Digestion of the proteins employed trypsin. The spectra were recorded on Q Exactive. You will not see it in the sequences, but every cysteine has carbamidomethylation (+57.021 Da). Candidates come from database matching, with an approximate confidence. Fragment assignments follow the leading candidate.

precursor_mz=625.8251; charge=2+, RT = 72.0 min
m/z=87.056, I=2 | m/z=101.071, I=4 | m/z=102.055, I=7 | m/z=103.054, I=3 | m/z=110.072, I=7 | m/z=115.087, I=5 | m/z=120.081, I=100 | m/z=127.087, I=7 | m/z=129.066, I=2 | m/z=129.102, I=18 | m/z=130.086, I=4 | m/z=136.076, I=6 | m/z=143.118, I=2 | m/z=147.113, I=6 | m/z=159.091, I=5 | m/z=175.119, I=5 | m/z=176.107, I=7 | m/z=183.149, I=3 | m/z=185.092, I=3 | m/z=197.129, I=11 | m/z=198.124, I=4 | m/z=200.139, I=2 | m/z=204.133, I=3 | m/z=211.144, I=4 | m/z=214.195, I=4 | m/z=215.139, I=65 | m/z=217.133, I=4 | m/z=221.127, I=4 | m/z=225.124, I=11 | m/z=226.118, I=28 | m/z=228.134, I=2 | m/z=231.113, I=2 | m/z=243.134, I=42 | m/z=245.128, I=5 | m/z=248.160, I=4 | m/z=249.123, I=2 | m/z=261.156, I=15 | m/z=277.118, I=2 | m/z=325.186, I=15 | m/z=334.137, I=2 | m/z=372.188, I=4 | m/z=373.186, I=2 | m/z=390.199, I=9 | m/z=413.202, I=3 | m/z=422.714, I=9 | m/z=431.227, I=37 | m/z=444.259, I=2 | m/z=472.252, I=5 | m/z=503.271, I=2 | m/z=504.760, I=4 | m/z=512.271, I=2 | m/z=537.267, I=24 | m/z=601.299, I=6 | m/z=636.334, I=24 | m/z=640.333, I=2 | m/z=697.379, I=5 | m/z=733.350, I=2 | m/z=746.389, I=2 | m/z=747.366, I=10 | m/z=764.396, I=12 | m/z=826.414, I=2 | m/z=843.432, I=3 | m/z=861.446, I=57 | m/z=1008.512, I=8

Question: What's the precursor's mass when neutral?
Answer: With 1.00728 as the proton mass, (m/z − 1.00728) × 2 = 1249.636 Da.

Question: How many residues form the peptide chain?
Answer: Number of residues: 11.

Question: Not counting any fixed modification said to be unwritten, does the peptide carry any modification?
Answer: No, there is none to report.

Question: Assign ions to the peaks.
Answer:
147.113  y1+ +K
204.133  y2+ +G
261.156  y3+ +G
537.267  y5+ +FE
636.334  y6+ +V
764.396  y7+ +Q
431.227  y8++ +P
1008.512  y9+ +F
504.760  y9++
243.134  b2+ +EL
390.199  b3+ +F
861.446  b7+
129.102  y1-H2O+
130.086  y1-NH3+
746.389  y7-H2O+
747.366  y7-NH3+
422.714  y8-NH3++
225.124  b2-H2O+
372.188  b3-H2O+
843.432  b7-H2O+
102.055  a1+
215.139  a2+
198.124  int(PQ-CO)
200.139  int(QV-CO)
217.133  int(FP-CO)
226.118  int(PQ)
228.134  int(QV)
245.128  int(FP)
249.123  int(FE-CO)
277.118  int(FE)
325.186  int(PQV)
334.137  int(FEG)
373.186  int(FPQ)
472.252  int(FPQV)
601.299  int(PQVFE)
101.071  imm. Q
120.081  imm. F

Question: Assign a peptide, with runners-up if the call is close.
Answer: ELFPQVFEGGK
Conf.: 0.99